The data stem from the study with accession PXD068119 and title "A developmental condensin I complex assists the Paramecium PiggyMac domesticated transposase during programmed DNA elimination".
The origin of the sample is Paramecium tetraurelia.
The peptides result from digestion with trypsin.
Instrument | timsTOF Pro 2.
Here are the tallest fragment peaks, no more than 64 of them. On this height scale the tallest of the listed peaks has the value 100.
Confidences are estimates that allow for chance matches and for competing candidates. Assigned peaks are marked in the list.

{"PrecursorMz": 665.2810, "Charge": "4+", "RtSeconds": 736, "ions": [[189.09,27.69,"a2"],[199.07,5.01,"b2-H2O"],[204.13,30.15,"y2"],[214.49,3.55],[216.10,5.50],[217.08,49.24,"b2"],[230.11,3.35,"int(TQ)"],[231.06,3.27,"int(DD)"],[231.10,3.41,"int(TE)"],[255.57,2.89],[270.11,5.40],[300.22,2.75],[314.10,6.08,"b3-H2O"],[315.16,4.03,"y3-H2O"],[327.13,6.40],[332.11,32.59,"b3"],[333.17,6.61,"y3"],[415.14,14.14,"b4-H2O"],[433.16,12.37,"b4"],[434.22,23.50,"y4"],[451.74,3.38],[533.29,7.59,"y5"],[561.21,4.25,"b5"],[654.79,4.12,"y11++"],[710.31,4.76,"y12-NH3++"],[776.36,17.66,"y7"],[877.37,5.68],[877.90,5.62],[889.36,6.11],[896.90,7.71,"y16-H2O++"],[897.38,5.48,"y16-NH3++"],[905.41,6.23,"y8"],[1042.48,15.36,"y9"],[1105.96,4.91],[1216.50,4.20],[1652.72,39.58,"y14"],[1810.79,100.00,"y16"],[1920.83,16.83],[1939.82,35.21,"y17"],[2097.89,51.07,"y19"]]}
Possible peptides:
1. TDDTQGTEGTTDQHEHENEVTEGK | almost certain
Modified residues: none | Calculated monoisotopic mass: 2657.0961 Da | Intensity explained: 88% | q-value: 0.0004 | Protein: Uncharacterized protein (GSPATT00032799001, A0BWN0) | Protein's organism: Paramecium tetraurelia